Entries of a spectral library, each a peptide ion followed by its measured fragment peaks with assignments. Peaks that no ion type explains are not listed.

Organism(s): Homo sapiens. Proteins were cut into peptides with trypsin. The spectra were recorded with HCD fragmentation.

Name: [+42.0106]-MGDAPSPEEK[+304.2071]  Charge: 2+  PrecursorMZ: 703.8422
146.0630/0.49 a1
174.0581/1.00 b1
346.1062/0.55 b3
356.1455/0.18 internal-PEE
451.3198/0.63 y1
580.3633/0.61 y2
709.4059/0.45 y3
806.4570/0.93 y4
990.5403/0.37 y6
How sure: confident

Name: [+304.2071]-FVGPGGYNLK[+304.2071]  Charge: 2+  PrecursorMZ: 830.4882
120.0808/0.14 imm F
136.0755/0.18 imm Y
155.0813/0.04 internal-GP
157.0968/0.04 internal-VG
212.1026/0.04 internal-GPG
305.2156/0.42 tag ion
424.2897/0.36 a1
451.3218/0.58 y1
452.2846/1.00 b1
523.3595/0.15 a2
551.3522/0.50 b2
555.3165/0.03 y8++
564.4057/0.26 y2
608.3745/0.33 b3
678.4484/0.27 y3
762.4487/0.08 b5
791.4806/0.04 a6
819.4720/0.12 b6
821.9808/0.04 p-NH3++
841.5085/0.11 y4
898.5330/0.12 y5
955.5545/0.09 y6
982.5380/0.10 b7
1052.6061/0.29 y7
1068.5785/0.04 a8
1092.6041/0.05 y8-NH3
1096.5746/0.22 b8
1109.6295/0.47 y8
1208.6953/0.19 y9
1209.6725/0.18 b9
How sure: confident